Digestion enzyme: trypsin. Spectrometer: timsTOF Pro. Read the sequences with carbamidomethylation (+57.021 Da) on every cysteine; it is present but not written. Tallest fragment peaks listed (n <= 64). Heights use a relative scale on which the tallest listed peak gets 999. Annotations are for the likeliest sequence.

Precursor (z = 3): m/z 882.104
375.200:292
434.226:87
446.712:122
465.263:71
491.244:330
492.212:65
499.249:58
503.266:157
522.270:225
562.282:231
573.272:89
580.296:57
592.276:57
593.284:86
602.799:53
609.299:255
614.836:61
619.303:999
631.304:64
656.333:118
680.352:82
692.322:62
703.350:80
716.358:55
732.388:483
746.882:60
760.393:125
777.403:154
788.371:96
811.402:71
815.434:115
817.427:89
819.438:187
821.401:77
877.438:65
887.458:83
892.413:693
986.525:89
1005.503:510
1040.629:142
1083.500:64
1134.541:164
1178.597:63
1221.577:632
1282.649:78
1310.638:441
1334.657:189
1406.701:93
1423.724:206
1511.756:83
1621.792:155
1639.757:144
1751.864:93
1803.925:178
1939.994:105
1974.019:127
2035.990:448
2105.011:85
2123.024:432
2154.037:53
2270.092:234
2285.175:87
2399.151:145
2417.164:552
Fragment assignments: 375.200 [b3]; 434.226 [y4]; 446.712 [y9 2+]; 491.244 [y5]; 522.270 [b4]; 562.282 [y6]; 592.276 [b5-NH3]; 609.299 [b5]; 619.303 [y7]; 703.350 [y14 2+]; 732.388 [y8]; 819.438 [b7]; 892.413 [y9]; 1005.503 [y10]; 1134.541 [y11]; 1221.577 [y12]; 1282.649 [a12]; 1310.638 [b12]; 1334.657 [y13]; 1406.701 [b13-NH3]; 1423.724 [b13]; 1621.792 [b15-H2O]; 1639.757 [y16]; 2035.990 [y20]; 2105.011 [y21-H2O]; 2123.024 [y21]; 2154.037 [b20]; 2270.092 [y22]; 2399.151 [y23-H2O]; 2417.164 [y23]
Peptide: NIFFSPLSVSM[Oxidation]ALSELCLGAGGETK (99%)
Formula: C116H186N28O38S2 | Share of listed intensity explained: 74% | Bonds covered: 17 of 24 | Observed mass: 2643.290 Da | Residues the ladder does not order: N1-I2, P6-L7, S8-V9, S10-M11, G22-K25